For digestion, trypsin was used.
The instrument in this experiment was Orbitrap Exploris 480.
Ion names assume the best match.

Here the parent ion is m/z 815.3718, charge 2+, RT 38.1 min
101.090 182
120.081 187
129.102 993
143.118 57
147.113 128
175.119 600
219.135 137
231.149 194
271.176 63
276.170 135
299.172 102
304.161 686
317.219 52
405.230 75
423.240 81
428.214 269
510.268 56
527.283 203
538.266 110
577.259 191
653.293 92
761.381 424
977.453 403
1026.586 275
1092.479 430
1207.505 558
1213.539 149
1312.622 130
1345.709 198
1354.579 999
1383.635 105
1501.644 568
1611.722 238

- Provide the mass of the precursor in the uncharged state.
  Neutral mass = 2 × (m/z − 1.00728) = 1628.729 Da.

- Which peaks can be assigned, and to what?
  175.119	y1+
304.161	y2+
577.259	y5+
761.381	y7+
977.453	y9+
1092.479	y10+
1207.505	y11+
1354.579	y12+
1501.644	y13+
276.170	b2+
423.240	b3+
538.266	b4+
653.293	b5+
405.230	b3-H2O+
510.268	a4+
120.081	imm. F

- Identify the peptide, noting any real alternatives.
  KFFDDTDALSADER
Est. probability: 99%

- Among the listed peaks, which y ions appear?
  y1, y2, y5, y7, y9, y10, y11, y12 and y13.

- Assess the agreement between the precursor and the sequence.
  Theoretical m/z = 815.3732, thus error = -1.7 ppm.

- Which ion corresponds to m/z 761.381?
  At m/z 761.381 the ion is y7+, which denotes the last 7 residues (ALSADER), charge 1+.